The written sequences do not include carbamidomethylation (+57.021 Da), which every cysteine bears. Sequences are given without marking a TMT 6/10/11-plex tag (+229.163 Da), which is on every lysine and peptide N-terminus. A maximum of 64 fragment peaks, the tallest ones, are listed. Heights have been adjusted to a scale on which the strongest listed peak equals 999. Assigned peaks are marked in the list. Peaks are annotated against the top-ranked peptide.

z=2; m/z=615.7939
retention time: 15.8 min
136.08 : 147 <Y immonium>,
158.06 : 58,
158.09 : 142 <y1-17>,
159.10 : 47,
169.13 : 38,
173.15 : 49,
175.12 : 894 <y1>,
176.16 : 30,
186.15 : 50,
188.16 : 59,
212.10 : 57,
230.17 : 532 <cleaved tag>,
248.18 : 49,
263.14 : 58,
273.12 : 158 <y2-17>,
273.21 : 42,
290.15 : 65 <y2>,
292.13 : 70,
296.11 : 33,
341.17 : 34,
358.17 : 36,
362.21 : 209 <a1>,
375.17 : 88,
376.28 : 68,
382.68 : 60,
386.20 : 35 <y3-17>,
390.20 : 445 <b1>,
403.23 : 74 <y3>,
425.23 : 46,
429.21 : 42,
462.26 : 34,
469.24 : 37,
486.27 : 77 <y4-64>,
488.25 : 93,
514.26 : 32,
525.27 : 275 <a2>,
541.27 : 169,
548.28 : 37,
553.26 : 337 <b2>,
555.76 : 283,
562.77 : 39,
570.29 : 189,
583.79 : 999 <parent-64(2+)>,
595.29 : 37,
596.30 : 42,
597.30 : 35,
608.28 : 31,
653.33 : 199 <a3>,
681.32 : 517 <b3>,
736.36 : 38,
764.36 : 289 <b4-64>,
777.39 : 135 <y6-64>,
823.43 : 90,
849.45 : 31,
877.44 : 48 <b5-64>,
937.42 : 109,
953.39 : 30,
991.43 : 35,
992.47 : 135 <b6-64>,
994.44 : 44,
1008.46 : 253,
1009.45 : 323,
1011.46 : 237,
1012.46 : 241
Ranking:
1. CYQM(ox)IDR [near certain, 98%]
Molecular formula: C48[13C]4H84N13[15N]O16S2 | Calculated monoisotopic mass: 1229.5736 Da | Precursor error: -0.3 ppm | Intensity explained: 62% | Bonds covered: 6 of 6 | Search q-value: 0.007 | Order not shown by the fragments: none

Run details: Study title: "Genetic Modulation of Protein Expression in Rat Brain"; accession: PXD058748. Organism(s): Rattus norvegicus. Sample details: material: whole brain. Enzymatic digestion was performed using trypsin. The measurements used Orbitrap Fusion as the mass spectrometer and HCD for fragmentation.